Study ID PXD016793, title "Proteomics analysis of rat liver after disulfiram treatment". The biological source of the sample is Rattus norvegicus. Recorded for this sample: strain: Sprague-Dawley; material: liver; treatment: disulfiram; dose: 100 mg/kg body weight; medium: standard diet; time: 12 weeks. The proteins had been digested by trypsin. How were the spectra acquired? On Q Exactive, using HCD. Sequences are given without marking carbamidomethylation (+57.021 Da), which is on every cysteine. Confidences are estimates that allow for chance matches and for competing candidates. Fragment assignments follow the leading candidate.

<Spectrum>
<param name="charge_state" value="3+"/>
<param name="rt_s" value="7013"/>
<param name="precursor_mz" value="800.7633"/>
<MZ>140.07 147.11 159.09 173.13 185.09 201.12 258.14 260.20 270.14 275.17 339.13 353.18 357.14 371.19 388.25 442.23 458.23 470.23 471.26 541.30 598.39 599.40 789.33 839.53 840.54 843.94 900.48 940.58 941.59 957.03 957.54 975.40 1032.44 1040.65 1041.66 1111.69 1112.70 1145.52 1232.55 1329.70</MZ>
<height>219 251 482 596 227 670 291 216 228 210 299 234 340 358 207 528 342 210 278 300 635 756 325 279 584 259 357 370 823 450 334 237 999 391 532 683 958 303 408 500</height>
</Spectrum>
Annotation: y1 +K at 147.11, y2 +I at 260.20, y11 at 1329.70, y15 2+ at 843.94, y16 2+ +L at 900.48, y17 2+ +I at 957.03, b4-H2O at 357.14, b5-H2O at 470.23
Proposed peptides:
  ETSGIILSQAAPKEECALEIIK 90%
Precursor error: +2.6 ppm; Bonds covered: 6 of 21; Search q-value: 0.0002
Likely interfering peptide: TVTSVAVTGALPIIQK [z=2] - b2 at 201.12, y2 at 275.17, y3 at 388.25, y5 at 598.39, y8 at 839.53, y9 at 940.58